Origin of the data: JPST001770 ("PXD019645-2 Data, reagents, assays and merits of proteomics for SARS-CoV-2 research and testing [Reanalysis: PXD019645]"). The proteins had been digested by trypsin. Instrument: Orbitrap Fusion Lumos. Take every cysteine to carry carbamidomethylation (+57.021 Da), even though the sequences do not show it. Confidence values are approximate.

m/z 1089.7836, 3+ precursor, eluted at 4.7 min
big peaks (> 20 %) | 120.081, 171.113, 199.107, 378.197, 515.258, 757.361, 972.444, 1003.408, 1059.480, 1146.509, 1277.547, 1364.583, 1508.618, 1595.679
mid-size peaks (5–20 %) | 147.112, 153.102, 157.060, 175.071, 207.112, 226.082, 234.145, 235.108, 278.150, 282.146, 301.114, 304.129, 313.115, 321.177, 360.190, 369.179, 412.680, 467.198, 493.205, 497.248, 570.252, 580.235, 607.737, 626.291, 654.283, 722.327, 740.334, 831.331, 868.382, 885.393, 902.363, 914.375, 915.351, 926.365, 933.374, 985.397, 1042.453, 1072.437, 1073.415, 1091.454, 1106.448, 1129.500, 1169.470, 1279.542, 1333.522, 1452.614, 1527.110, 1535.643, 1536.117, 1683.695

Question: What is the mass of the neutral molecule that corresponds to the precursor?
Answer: 3266.329 Da, calculated as (m/z − 1.00728) × 3.

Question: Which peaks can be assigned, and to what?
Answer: {"y1 +K": 147.112, "y2 +S": 234.145, "y3 +S": 321.177, "y4 +G": 378.197, "y5 +H": 515.258, "y7 +NQ": 757.361, "y9 +SQ": 972.444, "y10 +S": 1059.480, "y11 +S": 1146.509, "y12 +M": 1277.547, "y13 +S": 1364.583, "y15 +GS": 1508.618, "y16 +S": 1595.679, "b2 +TP": 199.107, "b8": 831.331, "b10 +TA": 1003.408, "y4-H2O": 360.190, "y5-H2O": 497.248, "y6-NH3": 626.291, "y7-NH3": 740.334, "y8-NH3": 868.382, "y10-NH3": 1042.453, "y11-NH3": 1129.500, "b3-H2O": 278.150, "b7-NH3": 654.283, "b9-H2O": 914.375, "b9-NH3": 915.351, "b10-H2O": 985.397, "b11-H2O": 1072.437, "b11-NH3": 1073.415, "b14-H2O": 1333.522, "a2": 171.113, "internal SS-H2O": 157.060, "internal SS": 175.071, "internal SF-CO": 207.112, "internal SF": 235.108, "internal PPS": 282.146, "internal PPSS": 369.179, "internal PPSSNS": 570.252, "imm F": 120.081}

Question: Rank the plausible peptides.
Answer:
1. TPPSSNSCTASSSSFSSSGSSMSSSQNQHGSSK (very strong)

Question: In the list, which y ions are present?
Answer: y1, y2, y3, y4, y5, y7, y9, y10, y11, y12, y13, y15 and y16.

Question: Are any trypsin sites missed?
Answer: No site was missed.

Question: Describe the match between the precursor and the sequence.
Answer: Calculated m/z: 1089.7847; error: -1.1 ppm.

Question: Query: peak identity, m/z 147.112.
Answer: The peak at m/z 147.112 is the ion y1, which here means the last residue (K), charge 1+.